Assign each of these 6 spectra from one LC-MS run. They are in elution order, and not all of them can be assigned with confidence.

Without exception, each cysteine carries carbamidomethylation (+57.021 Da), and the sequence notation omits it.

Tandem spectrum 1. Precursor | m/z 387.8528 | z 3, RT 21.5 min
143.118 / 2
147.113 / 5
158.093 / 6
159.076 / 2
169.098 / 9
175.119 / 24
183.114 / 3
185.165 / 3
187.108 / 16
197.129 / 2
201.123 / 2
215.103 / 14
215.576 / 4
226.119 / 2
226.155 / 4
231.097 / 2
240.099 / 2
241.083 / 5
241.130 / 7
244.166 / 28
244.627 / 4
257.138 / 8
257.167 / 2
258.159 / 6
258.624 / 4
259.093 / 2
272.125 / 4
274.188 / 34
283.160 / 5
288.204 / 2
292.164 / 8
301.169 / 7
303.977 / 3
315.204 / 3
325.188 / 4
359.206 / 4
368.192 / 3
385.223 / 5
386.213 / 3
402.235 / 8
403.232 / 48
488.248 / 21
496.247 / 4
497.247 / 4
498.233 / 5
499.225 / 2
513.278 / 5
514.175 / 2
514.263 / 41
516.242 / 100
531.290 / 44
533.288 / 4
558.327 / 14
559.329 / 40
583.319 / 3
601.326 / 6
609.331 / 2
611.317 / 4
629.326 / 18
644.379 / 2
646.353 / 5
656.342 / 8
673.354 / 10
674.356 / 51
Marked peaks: none
Candidate: unidentified
Observed mass: 1160.537 Da
Some peaks fit a peptide that may have been co-isolated: VDGVSAPK, 2+, precursor 386.71. Ions: y1 at 147.113, b2 at 215.103, y2 at 244.166, b3 at 272.125, y3 at 315.204, y4 at 402.235, y6 at 558.327, y7 at 673.354

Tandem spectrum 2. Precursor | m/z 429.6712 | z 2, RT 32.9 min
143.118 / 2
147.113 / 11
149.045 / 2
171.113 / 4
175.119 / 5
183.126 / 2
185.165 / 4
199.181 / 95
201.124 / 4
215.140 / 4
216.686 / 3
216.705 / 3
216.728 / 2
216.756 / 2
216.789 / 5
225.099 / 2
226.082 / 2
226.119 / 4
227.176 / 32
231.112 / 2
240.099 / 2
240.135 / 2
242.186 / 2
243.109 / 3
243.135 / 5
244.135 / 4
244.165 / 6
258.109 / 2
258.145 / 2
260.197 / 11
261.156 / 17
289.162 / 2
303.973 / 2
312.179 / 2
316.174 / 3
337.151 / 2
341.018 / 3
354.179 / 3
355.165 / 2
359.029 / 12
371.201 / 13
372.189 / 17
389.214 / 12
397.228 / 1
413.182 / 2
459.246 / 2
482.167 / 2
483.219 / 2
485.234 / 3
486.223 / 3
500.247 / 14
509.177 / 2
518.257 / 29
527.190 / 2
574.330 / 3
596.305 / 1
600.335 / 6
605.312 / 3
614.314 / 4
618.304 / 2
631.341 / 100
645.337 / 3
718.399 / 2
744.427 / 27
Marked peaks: none
Candidate: no reliable match
Observed mass: 857.328 Da

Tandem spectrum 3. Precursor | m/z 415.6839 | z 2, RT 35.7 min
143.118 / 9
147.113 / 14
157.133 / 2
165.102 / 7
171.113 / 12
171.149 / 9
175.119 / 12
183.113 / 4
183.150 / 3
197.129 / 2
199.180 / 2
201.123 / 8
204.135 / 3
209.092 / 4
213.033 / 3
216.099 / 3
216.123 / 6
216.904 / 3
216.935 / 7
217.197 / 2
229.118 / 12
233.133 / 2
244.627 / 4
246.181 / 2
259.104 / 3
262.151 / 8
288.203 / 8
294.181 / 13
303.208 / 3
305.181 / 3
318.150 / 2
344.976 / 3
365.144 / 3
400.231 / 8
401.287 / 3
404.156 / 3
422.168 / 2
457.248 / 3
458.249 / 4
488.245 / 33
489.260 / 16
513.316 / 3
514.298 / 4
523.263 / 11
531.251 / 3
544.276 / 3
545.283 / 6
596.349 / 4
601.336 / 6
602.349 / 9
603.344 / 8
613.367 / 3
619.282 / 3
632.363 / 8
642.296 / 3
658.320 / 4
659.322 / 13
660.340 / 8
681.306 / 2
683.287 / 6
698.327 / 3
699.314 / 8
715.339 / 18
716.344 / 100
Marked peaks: none
Candidate: unidentified
Observed mass: 829.353 Da

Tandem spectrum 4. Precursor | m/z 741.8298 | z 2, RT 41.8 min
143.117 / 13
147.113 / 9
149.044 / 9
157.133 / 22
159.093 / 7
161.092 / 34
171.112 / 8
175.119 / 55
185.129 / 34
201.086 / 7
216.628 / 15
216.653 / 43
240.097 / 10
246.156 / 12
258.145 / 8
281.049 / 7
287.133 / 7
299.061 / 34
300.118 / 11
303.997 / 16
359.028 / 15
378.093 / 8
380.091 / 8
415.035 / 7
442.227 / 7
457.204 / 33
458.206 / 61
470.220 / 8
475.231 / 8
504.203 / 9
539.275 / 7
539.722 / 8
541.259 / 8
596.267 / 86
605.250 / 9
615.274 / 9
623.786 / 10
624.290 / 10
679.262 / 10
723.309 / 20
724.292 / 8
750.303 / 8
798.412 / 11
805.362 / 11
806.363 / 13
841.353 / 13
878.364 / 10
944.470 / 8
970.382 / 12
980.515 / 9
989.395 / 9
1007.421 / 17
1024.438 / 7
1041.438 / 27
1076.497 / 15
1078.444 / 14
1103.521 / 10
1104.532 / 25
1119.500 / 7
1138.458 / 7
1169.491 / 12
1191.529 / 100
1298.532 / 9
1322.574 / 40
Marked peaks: none
Candidate: unidentified
Observed mass: 1481.645 Da

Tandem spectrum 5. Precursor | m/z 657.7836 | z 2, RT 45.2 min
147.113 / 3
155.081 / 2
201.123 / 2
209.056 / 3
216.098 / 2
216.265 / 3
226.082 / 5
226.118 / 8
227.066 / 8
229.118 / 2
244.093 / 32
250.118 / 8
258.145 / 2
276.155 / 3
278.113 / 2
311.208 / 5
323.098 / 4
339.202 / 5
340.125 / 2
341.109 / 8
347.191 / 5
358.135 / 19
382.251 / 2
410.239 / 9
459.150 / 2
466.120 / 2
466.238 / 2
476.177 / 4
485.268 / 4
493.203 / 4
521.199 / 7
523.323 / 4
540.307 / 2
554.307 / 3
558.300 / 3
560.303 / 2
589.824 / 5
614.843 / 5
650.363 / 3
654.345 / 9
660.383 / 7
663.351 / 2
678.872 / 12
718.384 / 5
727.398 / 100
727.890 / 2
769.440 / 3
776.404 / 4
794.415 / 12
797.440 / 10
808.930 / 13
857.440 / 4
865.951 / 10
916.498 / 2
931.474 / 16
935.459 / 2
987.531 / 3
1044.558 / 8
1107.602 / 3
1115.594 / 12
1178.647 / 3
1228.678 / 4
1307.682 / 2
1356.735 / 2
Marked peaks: none
Candidate: unidentified
Observed mass: 1313.553 Da

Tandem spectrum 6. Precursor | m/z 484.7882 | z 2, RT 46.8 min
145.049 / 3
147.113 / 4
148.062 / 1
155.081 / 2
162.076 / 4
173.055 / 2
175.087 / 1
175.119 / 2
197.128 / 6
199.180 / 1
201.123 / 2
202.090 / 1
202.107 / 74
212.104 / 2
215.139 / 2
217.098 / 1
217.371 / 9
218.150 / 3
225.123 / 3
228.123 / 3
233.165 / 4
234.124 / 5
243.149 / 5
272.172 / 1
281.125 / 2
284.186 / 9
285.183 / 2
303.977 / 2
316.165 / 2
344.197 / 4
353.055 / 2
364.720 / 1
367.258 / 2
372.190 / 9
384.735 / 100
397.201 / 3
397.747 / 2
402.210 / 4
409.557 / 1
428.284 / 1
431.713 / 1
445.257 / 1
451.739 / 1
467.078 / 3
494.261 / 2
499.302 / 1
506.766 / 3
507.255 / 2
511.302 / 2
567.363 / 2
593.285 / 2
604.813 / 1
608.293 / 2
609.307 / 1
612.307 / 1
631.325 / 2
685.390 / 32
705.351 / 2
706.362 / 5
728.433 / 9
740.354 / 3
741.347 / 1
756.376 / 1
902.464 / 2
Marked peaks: none
Candidate: not identified
Observed mass: 967.562 Da

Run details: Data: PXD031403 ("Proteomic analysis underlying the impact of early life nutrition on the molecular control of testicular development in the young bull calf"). The specimen is from Bos taurus. Holstein bull calves were fed a high or moderate plane of nutrition for the first 12 weeks of life. Testes parenchyma proteomes were compared to see how early life nutrition affects testicular development. Sample conditions: material: testes parenchyma. The protein sample was treated with trypsin for digestion. Spectra from Q Exactive, fragmentation method HCD.